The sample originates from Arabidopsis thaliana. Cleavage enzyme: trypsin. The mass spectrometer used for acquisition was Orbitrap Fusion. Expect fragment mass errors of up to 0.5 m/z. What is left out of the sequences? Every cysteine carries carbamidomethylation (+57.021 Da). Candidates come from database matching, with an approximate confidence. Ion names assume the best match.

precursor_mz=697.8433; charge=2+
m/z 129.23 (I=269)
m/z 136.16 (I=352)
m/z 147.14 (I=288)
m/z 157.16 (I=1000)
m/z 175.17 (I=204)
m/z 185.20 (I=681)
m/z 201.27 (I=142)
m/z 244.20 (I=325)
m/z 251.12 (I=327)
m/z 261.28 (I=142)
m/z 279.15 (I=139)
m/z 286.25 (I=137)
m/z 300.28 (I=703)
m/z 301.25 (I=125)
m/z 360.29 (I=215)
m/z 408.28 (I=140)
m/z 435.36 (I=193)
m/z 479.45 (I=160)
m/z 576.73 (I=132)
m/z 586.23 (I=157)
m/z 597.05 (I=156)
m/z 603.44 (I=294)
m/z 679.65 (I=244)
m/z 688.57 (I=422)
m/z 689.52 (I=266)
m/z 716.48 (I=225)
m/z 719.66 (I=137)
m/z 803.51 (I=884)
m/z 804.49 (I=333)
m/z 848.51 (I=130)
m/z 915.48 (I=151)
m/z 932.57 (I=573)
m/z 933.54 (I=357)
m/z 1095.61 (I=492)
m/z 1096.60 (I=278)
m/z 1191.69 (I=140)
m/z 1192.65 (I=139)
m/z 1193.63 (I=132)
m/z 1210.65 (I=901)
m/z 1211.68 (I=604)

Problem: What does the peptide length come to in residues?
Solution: The peptide has 12 residues.

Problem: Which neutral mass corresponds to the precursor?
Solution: Multiplying (m/z − 1.00728) by 2 gives a neutral mass of 1393.672 Da.

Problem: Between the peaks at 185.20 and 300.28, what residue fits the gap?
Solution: The spacing of 115.08 matches aspartate (D), whose residue mass is 115.03.

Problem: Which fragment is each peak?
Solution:
  147.14 y1 +K
  360.29 y3 +NV
  603.44 y5 +NE
  716.48 y6 +L
  803.51 y7 +S
  932.57 y8 +E
  1095.61 y9 +Y
  1210.65 y10 +D
  185.20 b2 +AL
  300.28 b3 +D
  129.23 y1-H2O
  915.48 y8-NH3
  597.05 y10-H2O²⁺
  157.16 a2
  435.36 a4
  688.57 prec-H2O²⁺
  136.16 immonium Y
  804.49 y7 iso1
  933.54 y8 iso1
  1096.60 y9 iso1
  1211.68 y10 iso1

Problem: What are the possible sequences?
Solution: ALDYESLNENVK
Confidence in the match: 90%
Other candidates: ALDYDTLNENVK (5%)

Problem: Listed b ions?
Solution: b2 and b3.

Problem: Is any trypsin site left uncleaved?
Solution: Missed sites: 0.